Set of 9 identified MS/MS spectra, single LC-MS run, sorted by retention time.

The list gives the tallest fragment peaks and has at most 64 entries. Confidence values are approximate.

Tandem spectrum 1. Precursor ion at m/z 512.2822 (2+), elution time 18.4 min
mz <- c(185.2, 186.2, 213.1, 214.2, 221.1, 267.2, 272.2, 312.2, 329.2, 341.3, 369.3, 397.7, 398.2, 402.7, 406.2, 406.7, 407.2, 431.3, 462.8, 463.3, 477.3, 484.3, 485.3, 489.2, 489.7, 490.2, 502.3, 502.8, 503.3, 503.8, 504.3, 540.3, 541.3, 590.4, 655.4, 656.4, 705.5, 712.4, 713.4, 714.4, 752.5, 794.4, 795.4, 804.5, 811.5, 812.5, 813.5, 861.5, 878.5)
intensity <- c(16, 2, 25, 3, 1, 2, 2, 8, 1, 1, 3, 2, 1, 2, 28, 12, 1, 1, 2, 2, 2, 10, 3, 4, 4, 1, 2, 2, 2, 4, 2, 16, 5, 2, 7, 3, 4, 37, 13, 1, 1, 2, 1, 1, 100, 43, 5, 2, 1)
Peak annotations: 272.2 -> y2; 329.2 -> y3; 540.3 -> y5; 655.4 -> y6; 712.4 -> y7; 811.5 -> y8; 406.2 -> y8²⁺; 462.8 -> y9²⁺; 213.1 -> b2; 369.3 -> b4; 484.3 -> b5; 752.5 -> b8; 185.2 -> a2; 503.3 -> precursor-H2O²⁺; 485.3 -> b5 M+1; 541.3 -> y5 M+1; 656.4 -> y6 M+1; 713.4 -> y7 M+1; 812.5 -> y8 M+1
Sequence: VIVGDPNGPR
Posterior probability: 99%
Mods: none
Mass error: -1.0 ppm
Matched intensity: 80%
Bond coverage: 7 of 9
Protein's organism: Bifidobacterium longum

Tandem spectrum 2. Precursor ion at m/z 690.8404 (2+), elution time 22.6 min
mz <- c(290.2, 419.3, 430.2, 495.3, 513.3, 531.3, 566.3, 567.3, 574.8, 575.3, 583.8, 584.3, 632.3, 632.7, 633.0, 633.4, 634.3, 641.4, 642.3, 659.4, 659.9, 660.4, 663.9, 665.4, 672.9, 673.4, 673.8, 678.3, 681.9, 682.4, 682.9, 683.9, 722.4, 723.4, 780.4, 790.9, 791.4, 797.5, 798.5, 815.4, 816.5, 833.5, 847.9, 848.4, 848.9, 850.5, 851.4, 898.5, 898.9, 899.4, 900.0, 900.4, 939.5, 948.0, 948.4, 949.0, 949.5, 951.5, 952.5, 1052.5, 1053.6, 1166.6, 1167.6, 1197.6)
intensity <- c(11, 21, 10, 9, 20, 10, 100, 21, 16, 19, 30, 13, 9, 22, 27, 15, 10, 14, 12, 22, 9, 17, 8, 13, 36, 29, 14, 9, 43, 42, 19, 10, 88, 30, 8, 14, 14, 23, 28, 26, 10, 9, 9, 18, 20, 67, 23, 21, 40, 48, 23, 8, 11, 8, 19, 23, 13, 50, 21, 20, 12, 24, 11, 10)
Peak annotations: 290.2 -> y2; 419.3 -> y3; 566.3 -> y4; 665.4 -> y5; 722.4 -> y6; 850.5 -> y7; 951.5 -> y8; 1052.5 -> y9; 1166.6 -> y10; 583.8 -> y10²⁺; 430.2 -> b4; 531.3 -> b5; 659.4 -> b6; 815.4 -> b8; 833.5 -> y7-NH3; 513.3 -> b5-H2O; 641.4 -> b6-H2O; 797.5 -> b8-H2O; 798.5 -> b8-NH3; 681.9 -> precursor-H2O²⁺; 567.3 -> y4 M+1; 723.4 -> y6 M+1; 816.5 -> b8 M+1; 851.4 -> y7 M+1; 952.5 -> y8 M+1; 1053.6 -> y9 M+1; 1167.6 -> y10 M+1
Sequence: LTNTTQGVFEDR
Posterior probability: 99%
Mods: none
Mass error: -1.3 ppm
Matched intensity: 54%
Bond coverage: 9 of 11
Protein's organism: Bifidobacterium longum

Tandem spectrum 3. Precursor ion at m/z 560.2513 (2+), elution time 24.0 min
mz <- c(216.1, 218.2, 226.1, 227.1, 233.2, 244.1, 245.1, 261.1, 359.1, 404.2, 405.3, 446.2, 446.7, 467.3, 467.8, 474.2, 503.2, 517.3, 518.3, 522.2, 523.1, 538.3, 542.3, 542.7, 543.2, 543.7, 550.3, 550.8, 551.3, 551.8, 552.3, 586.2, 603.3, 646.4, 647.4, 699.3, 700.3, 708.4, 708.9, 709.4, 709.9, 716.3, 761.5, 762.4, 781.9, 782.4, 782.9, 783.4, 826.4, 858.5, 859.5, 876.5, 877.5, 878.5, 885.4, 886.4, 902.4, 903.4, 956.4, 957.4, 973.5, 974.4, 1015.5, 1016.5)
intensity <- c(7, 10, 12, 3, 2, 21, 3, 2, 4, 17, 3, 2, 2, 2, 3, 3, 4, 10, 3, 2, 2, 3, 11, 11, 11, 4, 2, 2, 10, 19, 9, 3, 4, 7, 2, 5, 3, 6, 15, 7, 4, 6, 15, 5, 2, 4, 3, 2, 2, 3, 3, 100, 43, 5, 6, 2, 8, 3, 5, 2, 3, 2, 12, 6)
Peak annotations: 218.2 -> y2; 404.2 -> y3; 517.3 -> y4; 646.4 -> y5; 761.5 -> y6; 876.5 -> y7; 503.2 -> y8²⁺; 244.1 -> b2; 359.1 -> b3; 474.2 -> b4; 603.3 -> b5; 716.3 -> b6; 902.4 -> b7; 973.5 -> b8; 858.5 -> y7-H2O; 226.1 -> b2-H2O; 586.2 -> b5-NH3; 699.3 -> b6-NH3; 885.4 -> b7-NH3; 956.4 -> b8-NH3; 216.1 -> a2; 446.2 -> a4; 551.3 -> precursor-H2O²⁺; 405.3 -> y3 M+1; 518.3 -> y4 M+1; 647.4 -> y5 M+1; 700.3 -> b6-NH3 M+1; 762.4 -> y6 M+1; 877.5 -> y7 M+1; 886.4 -> b7-NH3 M+1; 903.4 -> b7 M+1; 957.4 -> b8-NH3 M+1; 974.4 -> b8 M+1
Sequence: NEDDELWAK
Posterior probability: 99%
Mods: none
Mass error: +0.0 ppm
Matched intensity: 67%
Bond coverage: 8 of 8
Protein's organism: Bifidobacterium longum

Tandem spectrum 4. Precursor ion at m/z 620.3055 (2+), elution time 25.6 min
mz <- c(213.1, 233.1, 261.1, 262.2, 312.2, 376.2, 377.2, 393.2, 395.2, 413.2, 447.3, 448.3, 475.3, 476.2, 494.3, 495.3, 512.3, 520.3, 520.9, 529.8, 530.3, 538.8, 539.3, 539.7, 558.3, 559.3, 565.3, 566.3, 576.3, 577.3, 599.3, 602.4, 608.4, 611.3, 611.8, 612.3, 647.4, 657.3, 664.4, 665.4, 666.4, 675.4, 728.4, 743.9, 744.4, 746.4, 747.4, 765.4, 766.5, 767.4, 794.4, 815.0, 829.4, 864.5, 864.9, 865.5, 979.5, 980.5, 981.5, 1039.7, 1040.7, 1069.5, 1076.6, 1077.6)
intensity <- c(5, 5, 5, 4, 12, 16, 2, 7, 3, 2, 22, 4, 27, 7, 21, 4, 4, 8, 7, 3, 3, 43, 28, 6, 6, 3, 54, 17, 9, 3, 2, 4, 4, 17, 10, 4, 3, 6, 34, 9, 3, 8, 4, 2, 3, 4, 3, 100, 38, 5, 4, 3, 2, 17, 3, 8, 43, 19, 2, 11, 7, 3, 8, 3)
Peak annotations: 262.2 -> y2; 393.2 -> y3; 494.3 -> y4; 565.3 -> y5; 664.4 -> y6; 765.4 -> y7; 864.5 -> y8; 979.5 -> y9; 1076.6 -> y10; 538.8 -> y10²⁺; 261.1 -> b2; 376.2 -> b3; 475.3 -> b4; 576.3 -> b5; 675.4 -> b6; 746.4 -> b7; 558.3 -> b5-H2O; 657.3 -> b6-H2O; 728.4 -> b7-H2O; 829.4 -> b8-H2O; 233.1 -> a2; 447.3 -> a4; 611.3 -> precursor-H2O²⁺; 377.2 -> b3 M+1; 495.3 -> y4 M+1; 559.3 -> b5-H2O M+1; 566.3 -> y5 M+1; 577.3 -> b5 M+1; 665.4 -> y6 M+1; 766.5 -> y7 M+1; 980.5 -> y9 M+1; 1077.6 -> y10 M+1
Sequence: YPDVTVATMSR
Posterior probability: 85%
Could also be: YPDVTVATM(ox)AR - 10%
The fragments do not clearly separate these candidates.
Mods: none
Mass error: -0.1 ppm
Matched intensity: 76%
Bond coverage: 9 of 10
Protein's organism: Bifidobacterium longum

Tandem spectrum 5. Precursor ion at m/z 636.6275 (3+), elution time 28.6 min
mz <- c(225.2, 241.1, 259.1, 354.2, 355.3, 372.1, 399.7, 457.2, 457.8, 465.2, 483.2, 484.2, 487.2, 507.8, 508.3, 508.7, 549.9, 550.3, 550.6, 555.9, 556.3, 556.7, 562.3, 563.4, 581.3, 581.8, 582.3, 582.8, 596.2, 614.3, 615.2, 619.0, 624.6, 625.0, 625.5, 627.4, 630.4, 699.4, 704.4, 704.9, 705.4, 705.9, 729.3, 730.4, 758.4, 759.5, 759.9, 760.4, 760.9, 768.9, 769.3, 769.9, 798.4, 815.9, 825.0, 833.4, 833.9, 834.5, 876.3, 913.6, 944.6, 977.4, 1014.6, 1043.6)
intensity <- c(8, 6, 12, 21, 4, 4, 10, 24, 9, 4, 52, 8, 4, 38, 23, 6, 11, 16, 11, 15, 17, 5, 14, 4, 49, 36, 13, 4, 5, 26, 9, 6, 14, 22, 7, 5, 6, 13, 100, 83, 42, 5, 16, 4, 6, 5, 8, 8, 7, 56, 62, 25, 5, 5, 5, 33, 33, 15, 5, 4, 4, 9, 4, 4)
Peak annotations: 562.3 -> y6; 699.4 -> y7; 798.4 -> y8; 399.7 -> y8²⁺; 913.6 -> y9; 457.2 -> y9²⁺; 1014.6 -> y10; 507.8 -> y10²⁺; 581.3 -> y11²⁺; 704.4 -> y13²⁺; 769.3 -> y14²⁺; 833.4 -> y15²⁺; 372.1 -> b3; 555.9 -> b9²⁺; 759.9 -> y14-H2O²⁺; 225.2 -> b2-H2O; 354.2 -> b3-H2O; 483.2 -> b4-H2O; 614.3 -> b5-H2O; 729.3 -> b6-H2O; 876.3 -> b7-H2O; 977.4 -> b8-H2O; 596.2 -> b10-H2O²⁺; 355.3 -> b3-H2O M+1; 484.2 -> b4-H2O M+1; 563.4 -> y6 M+1; 615.2 -> b5-H2O M+1; 730.4 -> b6-H2O M+1
Sequence: ELEEMDFTDVHGSGLTK
Posterior probability: 99%
Mods: none
Mass error: -0.6 ppm
Matched intensity: 51%
Bond coverage: 9 of 16
Protein's organism: Bifidobacterium longum

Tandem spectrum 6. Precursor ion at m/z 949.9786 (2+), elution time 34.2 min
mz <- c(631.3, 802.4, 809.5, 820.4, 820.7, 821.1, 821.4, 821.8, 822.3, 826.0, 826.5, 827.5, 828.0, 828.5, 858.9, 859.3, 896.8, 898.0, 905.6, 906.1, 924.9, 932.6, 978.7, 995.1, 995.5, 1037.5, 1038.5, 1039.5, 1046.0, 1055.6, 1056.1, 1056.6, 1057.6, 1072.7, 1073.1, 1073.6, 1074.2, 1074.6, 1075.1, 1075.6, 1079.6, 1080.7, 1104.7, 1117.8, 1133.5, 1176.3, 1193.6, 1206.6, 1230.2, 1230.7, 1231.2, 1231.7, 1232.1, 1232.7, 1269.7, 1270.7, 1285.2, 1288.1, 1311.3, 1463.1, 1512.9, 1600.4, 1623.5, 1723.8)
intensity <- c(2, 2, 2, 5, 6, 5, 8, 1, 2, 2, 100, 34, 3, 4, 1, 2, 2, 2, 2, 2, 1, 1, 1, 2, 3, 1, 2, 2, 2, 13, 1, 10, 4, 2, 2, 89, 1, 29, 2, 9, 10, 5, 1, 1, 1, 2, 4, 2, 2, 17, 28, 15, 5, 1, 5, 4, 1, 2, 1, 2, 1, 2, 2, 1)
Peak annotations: 826.5 -> y8; 1079.6 -> y11; 1193.6 -> y12; 820.4 -> b8; 1073.6 -> b11; 1269.7 -> b13; 802.4 -> b8-H2O; 1055.6 -> b11-H2O; 827.5 -> y8 M+1; 1080.7 -> y11 M+1; 1270.7 -> b13 M+1
Sequence: ATITSTMNPGVPVDPNTLA
Posterior probability: 90%
Mods: none
Mass error: -1.5 ppm
Matched intensity: 56%
Bond coverage: 4 of 18
Protein's organism: Bifidobacterium longum

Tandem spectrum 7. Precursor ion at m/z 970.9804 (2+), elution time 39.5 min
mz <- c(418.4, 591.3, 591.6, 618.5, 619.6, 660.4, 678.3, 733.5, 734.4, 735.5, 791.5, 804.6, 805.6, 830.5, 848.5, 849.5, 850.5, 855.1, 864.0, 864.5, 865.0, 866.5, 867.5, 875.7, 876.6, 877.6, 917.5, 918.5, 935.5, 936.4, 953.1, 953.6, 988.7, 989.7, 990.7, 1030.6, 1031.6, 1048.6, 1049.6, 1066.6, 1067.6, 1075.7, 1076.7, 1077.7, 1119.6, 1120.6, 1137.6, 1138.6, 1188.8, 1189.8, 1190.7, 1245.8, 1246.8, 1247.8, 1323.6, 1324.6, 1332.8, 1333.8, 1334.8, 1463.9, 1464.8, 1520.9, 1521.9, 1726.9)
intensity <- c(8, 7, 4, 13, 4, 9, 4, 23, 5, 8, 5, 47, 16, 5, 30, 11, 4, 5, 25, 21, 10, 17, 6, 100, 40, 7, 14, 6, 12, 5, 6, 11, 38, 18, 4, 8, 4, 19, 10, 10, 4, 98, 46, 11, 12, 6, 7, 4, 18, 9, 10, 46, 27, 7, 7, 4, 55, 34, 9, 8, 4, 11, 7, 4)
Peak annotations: 418.4 -> y4; 618.5 -> y6; 733.5 -> y7; 804.6 -> y8; 875.7 -> y9; 988.7 -> y10; 1075.7 -> y11; 1188.8 -> y12; 1245.8 -> y13; 1332.8 -> y14; 1463.9 -> y15; 1520.9 -> y16; 1726.9 -> y18; 864.0 -> y18²⁺; 866.5 -> b9; 953.6 -> b10; 1066.6 -> b11; 1137.6 -> b12; 1323.6 -> b14; 855.1 -> y18-H2O²⁺; 591.3 -> b6-H2O; 678.3 -> b7-H2O; 735.5 -> b8-H2O; 848.5 -> b9-H2O; 935.5 -> b10-H2O; 1048.6 -> b11-H2O; 1119.6 -> b12-H2O; 1190.7 -> b13-H2O; 619.6 -> y6 M+1; 734.4 -> y7 M+1; 805.6 -> y8 M+1; 849.5 -> b9-H2O M+1; 867.5 -> b9 M+1; 876.6 -> y9 M+1; 936.4 -> b10-H2O M+1; 989.7 -> y10 M+1; 1049.6 -> b11-H2O M+1; 1067.6 -> b11 M+1; 1076.7 -> y11 M+1; 1120.6 -> b12-H2O M+1; 1138.6 -> b12 M+1; 1189.8 -> y12 M+1; 1246.8 -> y13 M+1; 1324.6 -> b14 M+1; 1333.8 -> y14 M+1; 1464.8 -> y15 M+1; 1521.9 -> y16 M+1
Sequence: TLGC[+45.9877]GMSGLSIAADSLSAIK
Posterior probability: 90%
Protein's organism: Bifidobacterium longum

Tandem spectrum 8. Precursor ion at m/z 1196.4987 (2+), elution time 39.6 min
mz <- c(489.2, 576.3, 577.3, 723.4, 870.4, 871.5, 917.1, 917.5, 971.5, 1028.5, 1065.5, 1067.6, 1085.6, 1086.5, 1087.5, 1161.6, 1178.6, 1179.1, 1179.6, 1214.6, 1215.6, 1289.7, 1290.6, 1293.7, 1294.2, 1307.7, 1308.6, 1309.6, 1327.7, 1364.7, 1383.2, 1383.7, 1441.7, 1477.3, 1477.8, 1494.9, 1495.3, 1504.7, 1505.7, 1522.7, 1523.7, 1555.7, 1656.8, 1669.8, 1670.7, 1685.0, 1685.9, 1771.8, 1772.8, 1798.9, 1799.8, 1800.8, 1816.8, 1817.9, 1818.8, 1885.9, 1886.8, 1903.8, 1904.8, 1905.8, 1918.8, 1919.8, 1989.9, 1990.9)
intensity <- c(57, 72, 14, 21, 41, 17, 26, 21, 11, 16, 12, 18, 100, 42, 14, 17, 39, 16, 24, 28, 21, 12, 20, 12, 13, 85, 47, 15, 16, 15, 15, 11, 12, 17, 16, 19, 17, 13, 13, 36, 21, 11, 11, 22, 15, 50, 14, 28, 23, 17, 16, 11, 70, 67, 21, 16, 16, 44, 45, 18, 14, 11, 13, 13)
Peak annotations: 489.2 -> y4; 576.3 -> y5; 723.4 -> y6; 870.4 -> y7; 971.5 -> y8; 1028.5 -> y9; 1085.6 -> y10; 1214.6 -> y11; 1327.7 -> y12; 1441.7 -> y13; 1555.7 -> y14; 1656.8 -> y15; 1771.8 -> y16; 1918.8 -> y17; 1989.9 -> y18; 1065.5 -> b10; 1178.6 -> b11; 1307.7 -> b12; 1364.7 -> b13; 1522.7 -> b15; 1669.8 -> b16; 1816.8 -> b17; 1903.8 -> b18; 1067.6 -> y10-H2O; 1161.6 -> b11-NH3; 1289.7 -> b12-H2O; 1290.6 -> b12-NH3; 1504.7 -> b15-H2O; 1505.7 -> b15-NH3; 1798.9 -> b17-H2O; 1885.9 -> b18-H2O; 577.3 -> y5 M+1; 871.5 -> y7 M+1; 1086.5 -> y10 M+1; 1215.6 -> y11 M+1; 1308.6 -> b12 M+1; 1523.7 -> b15 M+1; 1670.7 -> b16 M+1; 1772.8 -> y16 M+1; 1817.9 -> b17 M+1; 1904.8 -> b18 M+1; 1919.8 -> y17 M+1; 1990.9 -> y18 M+1
Sequence: SSPMAFDTNNLEGGTFFSPEDE
Posterior probability: 99%
Mods: none
Mass error: -0.9 ppm
Matched intensity: 76%
Bond coverage: 15 of 21
Protein's organism: Bifidobacterium longum

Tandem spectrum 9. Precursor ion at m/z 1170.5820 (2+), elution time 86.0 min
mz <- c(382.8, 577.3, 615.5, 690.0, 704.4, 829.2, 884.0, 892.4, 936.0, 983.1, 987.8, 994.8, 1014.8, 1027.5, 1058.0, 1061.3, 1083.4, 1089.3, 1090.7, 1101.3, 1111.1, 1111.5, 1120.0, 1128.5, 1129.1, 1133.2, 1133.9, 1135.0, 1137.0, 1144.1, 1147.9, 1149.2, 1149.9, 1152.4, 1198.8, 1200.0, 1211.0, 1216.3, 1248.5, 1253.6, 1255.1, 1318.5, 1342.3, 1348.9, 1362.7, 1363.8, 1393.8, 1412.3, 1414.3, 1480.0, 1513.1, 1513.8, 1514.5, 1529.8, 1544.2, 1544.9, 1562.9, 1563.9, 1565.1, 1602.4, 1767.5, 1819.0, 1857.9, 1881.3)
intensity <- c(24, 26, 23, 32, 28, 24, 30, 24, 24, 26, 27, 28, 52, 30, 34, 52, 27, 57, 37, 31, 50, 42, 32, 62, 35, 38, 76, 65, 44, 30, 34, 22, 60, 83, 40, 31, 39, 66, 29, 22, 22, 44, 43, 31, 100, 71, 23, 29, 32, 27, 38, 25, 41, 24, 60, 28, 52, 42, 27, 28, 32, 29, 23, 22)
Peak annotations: 892.4 -> y8; 1362.7 -> y12; 1562.9 -> y14; 615.5 -> y11-H2O²⁺; 1544.9 -> y14-H2O; 1819.0 -> b17-H2O; 1363.8 -> y12 M+1; 1563.9 -> y14 M+1
Sequence: VVDDTTFTVDLNQSDSVFPIK
Posterior probability: 90%
Mods: none
Mass error: -1.6 ppm
Matched intensity: 15%
Bond coverage: 3 of 20
Protein's organism: Bifidobacterium longum

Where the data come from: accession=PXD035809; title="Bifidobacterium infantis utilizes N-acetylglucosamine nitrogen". Species in the dataset: Bifidobacterium longum subsp. infantis and Bifidobacterium longum subsp. infantis ATCC 15697 = JCM 1222 = DSM 20088. Recorded for this sample: strain: ATCC 15697 (UMA 272); material: cells; medium: modified MRS with L-cysteine 0.03% only; time: mid-exponential phase. For digestion, trypsin was used. Instrument | Orbitrap Fusion. Fragment tolerance: 0.5 m/z.